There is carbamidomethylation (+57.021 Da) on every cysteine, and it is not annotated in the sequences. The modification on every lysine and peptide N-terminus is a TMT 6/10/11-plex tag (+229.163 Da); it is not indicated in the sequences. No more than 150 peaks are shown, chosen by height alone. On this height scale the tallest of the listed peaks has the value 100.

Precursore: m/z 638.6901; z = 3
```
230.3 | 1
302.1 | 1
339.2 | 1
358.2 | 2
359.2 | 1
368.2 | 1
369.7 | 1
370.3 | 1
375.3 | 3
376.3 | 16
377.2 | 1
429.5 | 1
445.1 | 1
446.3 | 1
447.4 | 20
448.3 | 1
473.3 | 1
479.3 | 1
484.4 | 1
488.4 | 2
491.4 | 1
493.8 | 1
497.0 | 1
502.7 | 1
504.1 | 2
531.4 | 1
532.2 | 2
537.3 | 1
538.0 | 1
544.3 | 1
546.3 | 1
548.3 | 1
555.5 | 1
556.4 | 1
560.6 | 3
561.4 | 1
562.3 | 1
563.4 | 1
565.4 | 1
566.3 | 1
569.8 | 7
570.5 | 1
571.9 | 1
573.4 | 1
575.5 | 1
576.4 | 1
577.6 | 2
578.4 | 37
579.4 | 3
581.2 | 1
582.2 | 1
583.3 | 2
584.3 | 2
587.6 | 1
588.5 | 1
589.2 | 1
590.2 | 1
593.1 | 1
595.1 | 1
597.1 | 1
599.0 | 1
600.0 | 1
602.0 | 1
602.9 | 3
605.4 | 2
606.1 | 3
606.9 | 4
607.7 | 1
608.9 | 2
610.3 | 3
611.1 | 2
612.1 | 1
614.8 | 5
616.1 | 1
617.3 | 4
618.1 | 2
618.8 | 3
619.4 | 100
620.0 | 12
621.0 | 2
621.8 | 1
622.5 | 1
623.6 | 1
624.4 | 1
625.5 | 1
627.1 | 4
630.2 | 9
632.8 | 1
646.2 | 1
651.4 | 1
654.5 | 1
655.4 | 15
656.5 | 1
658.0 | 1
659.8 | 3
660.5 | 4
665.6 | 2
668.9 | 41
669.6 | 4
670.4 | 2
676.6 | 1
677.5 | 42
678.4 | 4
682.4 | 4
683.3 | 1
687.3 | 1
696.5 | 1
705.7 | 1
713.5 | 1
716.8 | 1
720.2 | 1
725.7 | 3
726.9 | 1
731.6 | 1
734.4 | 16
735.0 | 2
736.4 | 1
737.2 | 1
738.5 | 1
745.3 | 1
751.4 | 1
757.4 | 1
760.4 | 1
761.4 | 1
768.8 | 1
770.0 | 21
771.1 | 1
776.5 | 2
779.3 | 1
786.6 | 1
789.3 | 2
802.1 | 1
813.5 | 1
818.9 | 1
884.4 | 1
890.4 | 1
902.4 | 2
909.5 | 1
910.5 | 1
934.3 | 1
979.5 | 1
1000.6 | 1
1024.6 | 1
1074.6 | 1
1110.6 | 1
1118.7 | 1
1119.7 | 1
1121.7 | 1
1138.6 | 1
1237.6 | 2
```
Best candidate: QPEAPGTNNVVMAK, 0.99
Modified residues: only the fixed ones
Error: +2.0 ppm
Bond coverage: 7 of 13
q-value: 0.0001
Protein match: Rab proteins geranylgeranyltransferase component A 2 (CHML, P26374)
Residues: 624-637
Neutral mass: 1913.048 Da
Order not fixed by the main ion series: P2-A4, P5-N9
Annotation: 358.2 b1, 359.2 b1 13C, 376.3 y1, 377.2 y1 13C, 447.4 y2, 448.3 y2 13C, 569.8 b9^2+, 578.4 y3, 579.4 y3 13C, 610.3 b10-H2O^2+, 619.4 b10^2+, 630.2 y10^2+, 655.4 b4, 656.5 b4 13C, 659.8 b11-H2O^2+, 668.9 b11^2+, 677.5 y4, 678.4 y4 13C, 734.4 b12^2+ or b5-H2O, 770.0 b13^2+ or y13-H2O^2+, 776.5 y5, 1237.6 b10

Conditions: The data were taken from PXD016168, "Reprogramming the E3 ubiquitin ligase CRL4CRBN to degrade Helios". The sample is from Homo sapiens. Protein digestion was performed with trypsin. Spectra were recorded on Orbitrap Fusion Lumos using CID fragmentation. Fragment m/z values are accurate only to about 0.5.